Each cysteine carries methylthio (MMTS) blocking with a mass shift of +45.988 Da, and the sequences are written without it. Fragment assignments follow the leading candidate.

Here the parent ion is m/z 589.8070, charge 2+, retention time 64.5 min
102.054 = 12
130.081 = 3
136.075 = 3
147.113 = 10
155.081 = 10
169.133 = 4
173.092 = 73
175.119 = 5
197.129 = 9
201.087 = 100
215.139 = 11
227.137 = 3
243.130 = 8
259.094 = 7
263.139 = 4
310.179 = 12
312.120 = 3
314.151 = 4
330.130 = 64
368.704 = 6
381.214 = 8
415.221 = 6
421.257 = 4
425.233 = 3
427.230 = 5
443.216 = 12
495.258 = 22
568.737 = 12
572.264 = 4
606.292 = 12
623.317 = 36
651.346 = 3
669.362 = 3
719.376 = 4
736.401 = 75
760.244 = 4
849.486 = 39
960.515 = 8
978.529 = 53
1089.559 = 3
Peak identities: 147.113 = y1+, 310.179 = y2+, 381.214 = y3+, 495.258 = y4+, 623.317 = y5+, 736.401 = y6+, 368.704 = y6++, 849.486 = y7+, 978.529 = y8+, 201.087 = b2+, 330.130 = b3+, 443.216 = b4+, 606.292 = y5-NH3+, 719.376 = y6-NH3+, 960.515 = y8-H2O+, 1089.559 = y9-H2O+, 312.120 = b3-H2O+, 173.092 = a2+, 415.221 = a4+, 259.094 = internal EE, 427.230 = internal LQNA, 102.054 = immonium E, 136.075 = immonium Y
Ranked matches:
* AEEILQNAYK - 99%
PTMs: none; Precursor error: +1.3 ppm; Bonds covered: 8 of 9; Precursor neutral mass: 1177.599 Da

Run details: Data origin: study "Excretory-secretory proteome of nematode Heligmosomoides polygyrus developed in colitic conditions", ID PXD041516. The material is from Heligmosomoides polygyrus bakeri. Sample details: material: excretory-secretory products; time: L4 stage (6 days post infection). Proteins were subjected to digestion with trypsin. The mass spectrometer used for acquisition was LTQ Orbitrap Elite.